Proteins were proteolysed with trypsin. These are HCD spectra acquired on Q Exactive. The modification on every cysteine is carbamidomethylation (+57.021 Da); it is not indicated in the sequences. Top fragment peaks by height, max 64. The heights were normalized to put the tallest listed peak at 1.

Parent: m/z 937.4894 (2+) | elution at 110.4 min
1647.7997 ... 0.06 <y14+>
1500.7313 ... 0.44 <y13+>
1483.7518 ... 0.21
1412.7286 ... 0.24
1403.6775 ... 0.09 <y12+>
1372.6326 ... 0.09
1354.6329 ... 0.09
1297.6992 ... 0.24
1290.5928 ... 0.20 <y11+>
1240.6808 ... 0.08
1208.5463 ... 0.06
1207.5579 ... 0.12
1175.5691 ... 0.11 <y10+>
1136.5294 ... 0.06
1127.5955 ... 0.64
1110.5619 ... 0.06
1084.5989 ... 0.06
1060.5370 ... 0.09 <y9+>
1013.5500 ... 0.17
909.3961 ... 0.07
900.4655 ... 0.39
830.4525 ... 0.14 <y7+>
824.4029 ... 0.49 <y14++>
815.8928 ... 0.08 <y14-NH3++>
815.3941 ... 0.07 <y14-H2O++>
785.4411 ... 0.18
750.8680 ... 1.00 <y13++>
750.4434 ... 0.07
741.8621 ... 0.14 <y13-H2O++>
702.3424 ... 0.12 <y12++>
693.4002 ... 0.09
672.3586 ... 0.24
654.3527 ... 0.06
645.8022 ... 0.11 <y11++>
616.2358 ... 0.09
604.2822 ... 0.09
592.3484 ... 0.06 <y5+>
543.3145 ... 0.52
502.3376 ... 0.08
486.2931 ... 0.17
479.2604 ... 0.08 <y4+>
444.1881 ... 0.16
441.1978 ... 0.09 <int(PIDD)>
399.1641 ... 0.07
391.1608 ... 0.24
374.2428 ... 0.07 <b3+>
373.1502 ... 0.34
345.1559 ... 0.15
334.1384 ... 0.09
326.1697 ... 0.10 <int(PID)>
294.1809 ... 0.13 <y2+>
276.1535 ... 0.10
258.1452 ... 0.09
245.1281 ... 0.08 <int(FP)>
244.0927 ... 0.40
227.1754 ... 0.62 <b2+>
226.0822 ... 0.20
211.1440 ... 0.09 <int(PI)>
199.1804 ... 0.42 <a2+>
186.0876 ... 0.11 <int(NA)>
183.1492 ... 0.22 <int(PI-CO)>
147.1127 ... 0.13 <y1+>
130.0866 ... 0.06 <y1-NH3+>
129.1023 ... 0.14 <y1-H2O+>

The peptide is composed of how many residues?
Residue count: 16.

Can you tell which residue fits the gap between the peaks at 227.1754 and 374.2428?
The difference is 147.0674, which corresponds to phenylalanine (F), residue mass 147.0684.

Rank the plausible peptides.
1) LLFPIDDTEHTLNAFK | 99%

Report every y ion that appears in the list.
y1, y2, y4, y5, y7, y9, y10, y11, y12, y13 and y14.